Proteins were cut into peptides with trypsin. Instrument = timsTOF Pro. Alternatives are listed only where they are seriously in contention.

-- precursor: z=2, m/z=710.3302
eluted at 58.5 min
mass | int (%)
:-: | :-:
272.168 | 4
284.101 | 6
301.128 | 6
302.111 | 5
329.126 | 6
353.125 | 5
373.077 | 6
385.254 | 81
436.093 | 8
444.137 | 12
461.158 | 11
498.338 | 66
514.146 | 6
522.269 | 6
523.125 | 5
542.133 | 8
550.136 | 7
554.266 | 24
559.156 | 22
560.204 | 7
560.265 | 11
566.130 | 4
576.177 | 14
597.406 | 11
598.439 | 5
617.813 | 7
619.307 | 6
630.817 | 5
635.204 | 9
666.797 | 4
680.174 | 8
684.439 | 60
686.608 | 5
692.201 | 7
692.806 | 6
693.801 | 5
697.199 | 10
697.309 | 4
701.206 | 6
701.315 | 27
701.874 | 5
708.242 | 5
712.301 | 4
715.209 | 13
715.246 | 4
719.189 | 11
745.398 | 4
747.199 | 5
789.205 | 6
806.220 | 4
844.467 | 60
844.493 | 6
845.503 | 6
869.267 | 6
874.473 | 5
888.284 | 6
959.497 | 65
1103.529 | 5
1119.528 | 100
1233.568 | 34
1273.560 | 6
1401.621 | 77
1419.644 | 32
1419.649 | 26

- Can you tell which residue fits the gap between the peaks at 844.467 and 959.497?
  gap=115.030; residue=aspartate (D); residue mass=115.027

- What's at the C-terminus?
  Arginine (R)

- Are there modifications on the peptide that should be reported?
  Yes. Present: carbamidomethylation on C3 and carbamidomethylation on C5.

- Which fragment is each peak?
  b2-NH3	284.10
b2	301.13
y3	385.25
int(C(+57.02)DC(+57.02))	436.09
b3-NH3	444.14
b3	461.16
y4	498.34
int(C(+57.02)DC(+57.02)S)	523.13
int(NC(+57.02)DC(+57.02))	550.14
b4-NH3	559.16
y9^2+	560.27
y5	597.41
y6	684.44
prec-H2O^2+	701.32
b5-NH3	719.19
b6-NH3	806.22
y7	844.47
y8	959.50
y9	1119.53
y10	1233.57
prec	1419.64

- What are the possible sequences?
  WNC(+57.02)DC(+57.02)SVLPLR, probability 0.99